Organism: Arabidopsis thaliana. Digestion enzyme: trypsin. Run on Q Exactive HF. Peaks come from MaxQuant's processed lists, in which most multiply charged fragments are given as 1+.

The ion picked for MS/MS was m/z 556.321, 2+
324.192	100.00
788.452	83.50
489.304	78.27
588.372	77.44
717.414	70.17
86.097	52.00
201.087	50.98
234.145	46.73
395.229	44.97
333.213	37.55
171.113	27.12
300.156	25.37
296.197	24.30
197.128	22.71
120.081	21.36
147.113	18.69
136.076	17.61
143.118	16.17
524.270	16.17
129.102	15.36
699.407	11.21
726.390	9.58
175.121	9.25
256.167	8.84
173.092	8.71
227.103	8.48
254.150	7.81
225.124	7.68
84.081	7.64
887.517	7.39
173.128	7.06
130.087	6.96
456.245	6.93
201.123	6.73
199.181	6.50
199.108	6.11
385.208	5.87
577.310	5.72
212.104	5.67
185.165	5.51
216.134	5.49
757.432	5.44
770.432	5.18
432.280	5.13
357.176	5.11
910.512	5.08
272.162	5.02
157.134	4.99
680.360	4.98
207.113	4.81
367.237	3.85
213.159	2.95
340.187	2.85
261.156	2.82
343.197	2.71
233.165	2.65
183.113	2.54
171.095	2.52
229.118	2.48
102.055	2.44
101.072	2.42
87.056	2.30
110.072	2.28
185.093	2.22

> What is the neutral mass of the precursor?
M = (m/z − 1.00728) × 2 = 1110.627 Da.

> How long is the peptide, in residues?
11 residues.

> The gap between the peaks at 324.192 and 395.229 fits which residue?
Delta = 71.037; match: alanine (A) (residue mass 71.037).

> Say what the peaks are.
b3 (324.192), y8 (788.452), y5 (489.304), y6 (588.372), y7 (717.414), Imm-L/I (86.097), internal AE (201.087), y2 (234.145), b4 (395.229), y3 (333.213), internal VA (171.113), internal VAE (300.156), a3 (296.197), a2 (197.128), y1 (147.113), internal VA-28 (143.118), b5 (524.270), y1-18 (129.102), y7-18 (699.407), internal VGV (256.167), internal AE-28 (173.092), b2 (225.124), Imm-K-17 (84.081), y9 (887.517), y1-17 (130.087), internal EV-28 (201.123), internal EVGV (385.208), internal IV-28 (185.165), y2-18 (216.134), y4 (432.280), internal AEVG (357.176), b7 (680.360), b2-18 (207.113), internal IV (213.159), internal GVVS (343.197), internal EV (229.118), Imm-E (102.055), Imm-Q (101.072)

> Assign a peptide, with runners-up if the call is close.
(pyro)-QIVAEVGVVSK, 0.99

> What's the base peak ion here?
m/z 324.192 = b3; the first 3 residues (QIV), charge 1+.

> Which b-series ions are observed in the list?
b2, b3, b4, b5 and b7.

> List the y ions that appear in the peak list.
y1, y2, y3, y4, y5, y6, y7, y8 and y9.